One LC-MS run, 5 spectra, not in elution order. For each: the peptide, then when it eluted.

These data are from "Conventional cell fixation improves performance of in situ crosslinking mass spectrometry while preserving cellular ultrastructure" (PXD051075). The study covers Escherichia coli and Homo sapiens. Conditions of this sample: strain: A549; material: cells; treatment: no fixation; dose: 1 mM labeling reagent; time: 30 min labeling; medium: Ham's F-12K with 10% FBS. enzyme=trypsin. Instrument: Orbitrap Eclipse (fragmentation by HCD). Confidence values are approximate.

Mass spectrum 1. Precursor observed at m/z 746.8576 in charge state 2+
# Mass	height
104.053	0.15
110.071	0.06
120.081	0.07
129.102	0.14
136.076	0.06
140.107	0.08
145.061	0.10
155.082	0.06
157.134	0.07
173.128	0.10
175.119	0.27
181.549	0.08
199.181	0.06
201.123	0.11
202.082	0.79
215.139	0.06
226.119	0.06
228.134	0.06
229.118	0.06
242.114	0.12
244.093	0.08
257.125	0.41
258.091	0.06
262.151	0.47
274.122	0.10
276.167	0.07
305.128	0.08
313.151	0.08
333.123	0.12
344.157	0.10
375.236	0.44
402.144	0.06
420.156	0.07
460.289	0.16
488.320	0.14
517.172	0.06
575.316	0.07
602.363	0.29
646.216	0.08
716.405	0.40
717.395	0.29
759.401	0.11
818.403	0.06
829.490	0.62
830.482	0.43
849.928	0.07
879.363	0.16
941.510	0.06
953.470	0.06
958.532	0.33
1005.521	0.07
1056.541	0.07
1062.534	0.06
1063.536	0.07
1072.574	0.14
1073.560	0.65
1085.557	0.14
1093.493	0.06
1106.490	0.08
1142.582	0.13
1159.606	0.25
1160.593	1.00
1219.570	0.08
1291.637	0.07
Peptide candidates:
1) SGGMSN(deam)ELNNIISR, firm, 99%
Assigned peaks:
mz,ion
104.05,imm(M)
145.06,b2
173.13,internal IS-CO
175.12,y1
201.12,internal IS
202.08,b3
228.13,internal LN
262.15,y2
305.13,a4
333.12,b4
375.24,y3
402.14,b5-H2O
420.16,b5
488.32,y4
517.17,b6-H2O
602.36,y5
646.22,b7-H2O
716.41,y6
829.49,y7
941.51,y8-NH3
958.53,y8
1056.54,y9-NH3
1073.56,y9
1142.58,y10-H2O
1160.59,y10
1291.64,y11
Recorded at 97.2 min

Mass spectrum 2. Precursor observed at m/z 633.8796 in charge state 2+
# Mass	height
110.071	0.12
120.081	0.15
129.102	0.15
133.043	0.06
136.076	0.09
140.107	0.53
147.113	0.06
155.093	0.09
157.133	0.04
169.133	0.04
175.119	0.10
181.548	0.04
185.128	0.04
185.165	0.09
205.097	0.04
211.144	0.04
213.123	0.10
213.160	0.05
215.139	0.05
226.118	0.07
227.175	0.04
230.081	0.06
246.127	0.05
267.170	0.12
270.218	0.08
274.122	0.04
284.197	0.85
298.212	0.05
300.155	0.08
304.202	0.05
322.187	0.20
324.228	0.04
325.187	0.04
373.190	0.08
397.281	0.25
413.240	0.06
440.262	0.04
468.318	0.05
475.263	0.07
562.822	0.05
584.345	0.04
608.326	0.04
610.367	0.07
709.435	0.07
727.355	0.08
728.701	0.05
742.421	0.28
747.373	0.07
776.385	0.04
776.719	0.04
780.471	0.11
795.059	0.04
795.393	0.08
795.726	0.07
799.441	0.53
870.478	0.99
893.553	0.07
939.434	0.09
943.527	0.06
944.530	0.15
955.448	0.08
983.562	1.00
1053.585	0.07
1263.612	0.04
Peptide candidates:
1) VK(prop)IAGPGLGSGVR, good, 90%
Assigned peaks:
mz,ion
157.13,internal IA-CO
175.12,y1
185.13,internal IA
226.12,internal AGP
267.17,b2-NH3
270.22,internal K(prop)I-CO
284.20,b2
298.21,internal K(prop)I
325.19,internal GPGL
397.28,b3
468.32,b4
475.26,y5
584.35,y12 2+
742.42,y8
799.44,y9
870.48,y10
983.56,y11
Recorded at 77.2 min

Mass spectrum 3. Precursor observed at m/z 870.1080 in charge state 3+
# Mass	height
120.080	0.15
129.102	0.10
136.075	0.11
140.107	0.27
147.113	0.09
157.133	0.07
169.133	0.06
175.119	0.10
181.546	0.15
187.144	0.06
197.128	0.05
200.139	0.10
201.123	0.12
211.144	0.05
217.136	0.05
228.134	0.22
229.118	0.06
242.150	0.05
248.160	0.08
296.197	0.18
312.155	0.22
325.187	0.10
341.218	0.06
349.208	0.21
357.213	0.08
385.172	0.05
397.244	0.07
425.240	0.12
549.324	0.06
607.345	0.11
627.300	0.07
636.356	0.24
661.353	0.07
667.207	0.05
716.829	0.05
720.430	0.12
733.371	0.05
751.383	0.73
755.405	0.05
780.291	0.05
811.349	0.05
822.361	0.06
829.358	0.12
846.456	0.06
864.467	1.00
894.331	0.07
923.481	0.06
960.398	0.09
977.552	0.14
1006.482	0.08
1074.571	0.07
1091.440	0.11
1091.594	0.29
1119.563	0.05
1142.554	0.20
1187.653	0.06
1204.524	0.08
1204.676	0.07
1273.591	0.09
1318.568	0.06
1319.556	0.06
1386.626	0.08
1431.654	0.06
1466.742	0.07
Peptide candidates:
1) ISIPVDISDSDMMLNIIN(deam)SSITTK, firm, 99%
Assigned peaks:
mz,ion
129.10,y1-H2O
147.11,y1
169.13,internal PV-CO
197.13,internal PV
200.14,internal LN-CO
201.12,b2
211.14,internal IP
228.13,internal LN
229.12,internal DI
248.16,y2
296.20,b3-H2O
312.16,internal PVD
341.22,internal LNI
349.21,y3
397.24,internal SIPV
425.24,internal IPVD
549.32,y5
607.35,b6-H2O
627.30,internal PVDISD
636.36,y6
720.43,b7-H2O
733.37,y7-H2O
751.38,y7
846.46,y8-H2O
864.47,y8
977.55,y9
1074.57,y10-NH3
1091.59,y10
1142.55,b11
1187.65,y11-NH3
1204.68,y11
1273.59,b12
1386.63,b13-H2O
Recorded at 197.0 min

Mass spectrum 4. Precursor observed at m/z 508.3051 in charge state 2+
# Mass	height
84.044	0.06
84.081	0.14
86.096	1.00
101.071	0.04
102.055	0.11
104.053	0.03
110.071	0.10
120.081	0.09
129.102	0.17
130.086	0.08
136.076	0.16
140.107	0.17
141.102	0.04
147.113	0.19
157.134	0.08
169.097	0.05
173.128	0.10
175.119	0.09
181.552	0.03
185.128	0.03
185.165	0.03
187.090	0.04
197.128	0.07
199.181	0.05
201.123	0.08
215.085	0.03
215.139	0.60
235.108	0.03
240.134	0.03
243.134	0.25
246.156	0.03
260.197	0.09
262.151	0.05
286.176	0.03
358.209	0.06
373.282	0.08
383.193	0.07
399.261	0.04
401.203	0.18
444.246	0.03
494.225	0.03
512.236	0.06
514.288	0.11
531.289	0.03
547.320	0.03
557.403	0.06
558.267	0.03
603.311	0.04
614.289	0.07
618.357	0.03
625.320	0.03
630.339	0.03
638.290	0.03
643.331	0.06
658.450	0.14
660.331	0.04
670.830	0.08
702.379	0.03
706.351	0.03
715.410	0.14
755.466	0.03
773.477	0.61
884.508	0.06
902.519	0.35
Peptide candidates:
1) LEDTK(prop)LIK, good, 90%
Assigned peaks:
mz,ion
84.04,imm(E-H2O)
84.08,imm(K-NH3)
86.10,imm(L/I)
102.06,imm(E)
129.10,y1-H2O
130.09,y1-NH3
147.11,y1
215.14,a2
243.13,b2
260.20,y2
286.18,internal TK(prop)
373.28,y3
383.19,internal DTK(prop)-H2O
399.26,internal TK(prop)L
401.20,internal DTK(prop)
514.29,internal DTK(prop)L
557.40,y4
625.32,b5-H2O
643.33,b5
658.45,y5
755.47,y6-H2O
773.48,y6
884.51,y7-H2O
902.52,y7
Recorded at 65.6 min

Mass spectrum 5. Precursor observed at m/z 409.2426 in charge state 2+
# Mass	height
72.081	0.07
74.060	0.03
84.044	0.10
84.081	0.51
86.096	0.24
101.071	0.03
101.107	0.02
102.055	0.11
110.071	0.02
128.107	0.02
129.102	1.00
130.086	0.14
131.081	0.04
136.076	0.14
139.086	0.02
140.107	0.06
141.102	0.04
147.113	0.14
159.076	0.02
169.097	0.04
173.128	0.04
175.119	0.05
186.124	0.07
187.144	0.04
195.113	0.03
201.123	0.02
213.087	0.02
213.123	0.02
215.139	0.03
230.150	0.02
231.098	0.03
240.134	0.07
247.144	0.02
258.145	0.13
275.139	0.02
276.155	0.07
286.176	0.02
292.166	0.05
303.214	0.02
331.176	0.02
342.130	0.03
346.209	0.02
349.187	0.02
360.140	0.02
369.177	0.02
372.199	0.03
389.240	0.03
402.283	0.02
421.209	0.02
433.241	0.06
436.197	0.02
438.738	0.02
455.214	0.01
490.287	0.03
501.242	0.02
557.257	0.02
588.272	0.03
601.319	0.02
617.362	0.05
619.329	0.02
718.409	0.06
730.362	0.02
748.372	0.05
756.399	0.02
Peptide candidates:
1) VTK(prop)SAQK, good, 90%
Assigned peaks:
mz,ion
72.08,imm(V)
74.06,imm(T)
84.04,imm(Q-NH3)
84.08,imm(K-NH3)
101.07,imm(Q)
101.11,imm(K)
129.10,y1-H2O
130.09,y1-NH3
147.11,y1
173.13,a2
201.12,b2
258.15,y2-NH3
346.21,y3
433.24,y4
617.36,y5
718.41,y6
Recorded at 8.2 min